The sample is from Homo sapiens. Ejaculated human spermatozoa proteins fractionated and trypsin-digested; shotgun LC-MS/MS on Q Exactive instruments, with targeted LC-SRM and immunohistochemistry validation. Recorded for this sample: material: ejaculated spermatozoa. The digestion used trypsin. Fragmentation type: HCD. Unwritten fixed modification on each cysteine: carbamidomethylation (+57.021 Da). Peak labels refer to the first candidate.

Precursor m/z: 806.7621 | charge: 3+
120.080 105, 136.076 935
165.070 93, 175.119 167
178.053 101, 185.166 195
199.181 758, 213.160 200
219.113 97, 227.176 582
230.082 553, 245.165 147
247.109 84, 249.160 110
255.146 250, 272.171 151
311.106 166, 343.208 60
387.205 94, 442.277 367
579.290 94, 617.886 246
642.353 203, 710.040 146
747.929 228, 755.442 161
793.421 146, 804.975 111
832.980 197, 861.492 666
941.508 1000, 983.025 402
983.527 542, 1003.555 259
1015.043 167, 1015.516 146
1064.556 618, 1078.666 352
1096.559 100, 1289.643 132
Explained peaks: 175.12: y1, 272.17: y2, 343.21: y3, 442.28: y4, 642.35: y6, 755.44: y7, 1078.67: y10, 617.89: y11(2+), 747.93: y13(2+), 832.98: y15(2+), 861.49: y16(2+), 941.51: y17(2+), 1096.56: y19(2+), 227.18: b2, 255.15: y2-NH3, 1064.56: y19-CH4SO(2+), 199.18: a2, 311.11: internal-YM[+15.9949], 136.08: immonium Y
Suggested sequence: LLYM[+15.9949]CGGLMERPLILAEVAPR [99%]
Chemical formula: C107H180N28O29S3 | Precursor mass error: +0.5 ppm | Explained intensity: 65% | Bond coverage: 13 of 20 | From protein: Dynein axonemal heavy chain 17 (DNAH17, Q9UFH2) | Location: 524-544 | Species: Homo sapiens | Order not shown by the fragments: Y3-M4, G7-L8, M9-E10, P12-I14, A16-E17